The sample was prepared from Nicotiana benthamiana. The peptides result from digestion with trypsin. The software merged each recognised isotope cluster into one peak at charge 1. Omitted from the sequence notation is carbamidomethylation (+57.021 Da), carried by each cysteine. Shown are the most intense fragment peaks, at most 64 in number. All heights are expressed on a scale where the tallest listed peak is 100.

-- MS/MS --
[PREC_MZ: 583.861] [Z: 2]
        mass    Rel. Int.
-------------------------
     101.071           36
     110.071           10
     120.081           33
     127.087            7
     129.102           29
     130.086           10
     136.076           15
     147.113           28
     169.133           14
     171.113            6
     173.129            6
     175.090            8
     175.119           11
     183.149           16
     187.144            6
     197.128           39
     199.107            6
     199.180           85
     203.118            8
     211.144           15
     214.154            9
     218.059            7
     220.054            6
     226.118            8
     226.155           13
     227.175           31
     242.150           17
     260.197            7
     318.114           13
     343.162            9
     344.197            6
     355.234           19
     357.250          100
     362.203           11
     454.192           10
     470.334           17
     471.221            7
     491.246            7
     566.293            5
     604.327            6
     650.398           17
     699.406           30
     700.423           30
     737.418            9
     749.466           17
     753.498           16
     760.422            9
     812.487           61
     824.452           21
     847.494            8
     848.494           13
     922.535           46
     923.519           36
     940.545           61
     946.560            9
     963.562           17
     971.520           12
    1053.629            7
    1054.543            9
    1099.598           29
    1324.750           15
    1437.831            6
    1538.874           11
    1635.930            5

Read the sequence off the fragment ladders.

Precursor record: m/z 583.861 | charge 2+ | neutral mass 1165.707 Da.

The y ladder begins at 19.018 (water plus a proton) and is read from the C-terminus:
y1 147.113: +128.095 = K
y2 260.197: +113.084 = L/I
y3 357.250: +97.053 = P
y4 470.334: +113.084 = L/I
y6 699.406: +229.072 = a gap that could be D + N
y7 812.487: +113.081 = L/I
y8 940.545: +128.058 = Q
y9 1053.629: +113.084 = L/I
Taking the last y ion from MH+ leaves 113.09 = L/I

The b ladder begins at 1.007 (a proton) and is read from the N-terminus:
b2 227.175: +226.168 = possibly L/I + L/I
b3 355.234: +128.059 = Q

Result: LLQL<229.072>LPLK, incomplete where a mass is shown. L = Leu or Ile.

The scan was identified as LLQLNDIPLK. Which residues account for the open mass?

Gap 229.072 -> ND (229.070)
Its calculated mass is 1165.707 Da, and the precursor gives 1165.707.

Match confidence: firm, 99%
Identified fragments: 357.250 [y3], 199.180 [a2], 940.545 [y8], 812.487 [y7], 922.535 [y8-H2O], 101.071 [imm. Q], 923.519 [y8-NH3], 227.175 [b2], 699.406 [y6], 129.102 [y1-H2O], 147.113 [y1], 355.234 [b3], 242.150 [internal LQ], 470.334 [y4], 183.149 [internal IP-CO], 211.144 [internal IP], 130.086 [y1-NH3], 343.162 [internal LND], 214.154 [internal LQ-CO], 1053.629 [y9], 471.221 [internal QLND], 260.197 [y2]